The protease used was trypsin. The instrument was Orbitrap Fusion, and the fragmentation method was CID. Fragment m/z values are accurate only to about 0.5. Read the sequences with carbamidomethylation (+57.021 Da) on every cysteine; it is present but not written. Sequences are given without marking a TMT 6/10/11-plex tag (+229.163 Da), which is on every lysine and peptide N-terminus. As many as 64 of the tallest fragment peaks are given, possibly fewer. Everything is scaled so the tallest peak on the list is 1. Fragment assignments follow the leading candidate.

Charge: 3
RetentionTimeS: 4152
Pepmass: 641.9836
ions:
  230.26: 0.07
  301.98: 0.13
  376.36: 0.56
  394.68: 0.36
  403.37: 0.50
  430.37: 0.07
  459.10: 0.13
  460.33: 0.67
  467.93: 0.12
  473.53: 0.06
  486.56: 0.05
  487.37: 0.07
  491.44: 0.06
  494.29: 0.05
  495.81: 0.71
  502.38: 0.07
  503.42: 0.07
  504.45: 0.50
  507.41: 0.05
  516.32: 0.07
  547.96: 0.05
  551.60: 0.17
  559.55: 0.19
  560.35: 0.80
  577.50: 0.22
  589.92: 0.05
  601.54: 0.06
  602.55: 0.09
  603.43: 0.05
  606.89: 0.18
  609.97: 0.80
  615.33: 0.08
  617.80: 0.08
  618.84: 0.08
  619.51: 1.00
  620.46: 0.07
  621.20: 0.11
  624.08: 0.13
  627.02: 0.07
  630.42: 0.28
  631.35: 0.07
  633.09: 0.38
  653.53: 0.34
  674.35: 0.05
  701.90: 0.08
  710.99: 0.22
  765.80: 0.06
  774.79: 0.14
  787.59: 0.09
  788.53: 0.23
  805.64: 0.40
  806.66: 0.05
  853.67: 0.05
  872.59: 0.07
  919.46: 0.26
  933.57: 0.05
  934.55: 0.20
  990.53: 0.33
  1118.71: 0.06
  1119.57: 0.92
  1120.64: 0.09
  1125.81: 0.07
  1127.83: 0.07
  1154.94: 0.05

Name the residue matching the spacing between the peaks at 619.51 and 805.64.
The two peaks differ by 186.13; this matches tryptophan (W), residue mass 186.08.

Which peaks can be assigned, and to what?
- 376.36: y1
- 504.45: y2
- 619.51: y3
- 805.64: y4
- 403.37: y4 2+
- 934.55: y5
- 467.93: y5 2+
- 503.42: y6 2+
- 577.50: b3
- 919.46: b6
- 460.33: b6 2+
- 990.53: b7
- 495.81: b7 2+
- 1119.57: b8
- 560.35: b8 2+
- 653.53: b9 2+
- 710.99: b10 2+
- 601.54: y3-H2O
- 787.59: y4-H2O
- 551.60: b8-H2O 2+
- 774.79: b11 2+ or y11-H2O 2+
- 788.53: b5 or y4-NH3
- 620.46: y3 isotope
- 806.66: y4 isotope
- 1120.64: b8 isotope

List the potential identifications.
{"EM[+15.9949]APNMAEWDQK": 0.98}

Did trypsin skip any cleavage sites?
The peptide contains none.